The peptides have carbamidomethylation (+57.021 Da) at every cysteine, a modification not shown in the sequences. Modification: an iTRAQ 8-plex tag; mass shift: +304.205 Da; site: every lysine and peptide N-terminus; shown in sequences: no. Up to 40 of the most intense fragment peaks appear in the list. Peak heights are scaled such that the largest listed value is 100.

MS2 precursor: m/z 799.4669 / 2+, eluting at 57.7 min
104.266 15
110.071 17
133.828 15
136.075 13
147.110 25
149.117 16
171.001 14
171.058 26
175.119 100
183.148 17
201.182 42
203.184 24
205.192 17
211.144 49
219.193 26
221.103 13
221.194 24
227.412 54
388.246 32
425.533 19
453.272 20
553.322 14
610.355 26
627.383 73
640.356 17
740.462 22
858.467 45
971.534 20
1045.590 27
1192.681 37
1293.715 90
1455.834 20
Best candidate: TFSFAIPLIER
Assignment confidence: 99%
Competing matches: n/a
Chemical formula: C69[13C]7H120N17[15N]O19
Bonds covered: 6 of 10
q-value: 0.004
Precursor neutral mass: 1596.919 Da
Residues the ladder does not order: F4-A5, P7-E10
Peaks accounted for: 175.119: y1, 627.383: y5, 858.467: b5, 1192.681: y10, 1045.590: y9, 610.355: y5-NH3, 740.462: y6, 971.534: b6, 640.356: b3, 553.322: b2

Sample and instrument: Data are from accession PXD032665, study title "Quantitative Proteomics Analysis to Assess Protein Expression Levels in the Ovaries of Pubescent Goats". The sample was obtained from Capra hircus. Experimental condition: strain: Anhui white goat; material: ovary; itraq mix: prepubertal and pubertal ovaries. Protein digestion was performed with trypsin. MS used: Q Exactive HF.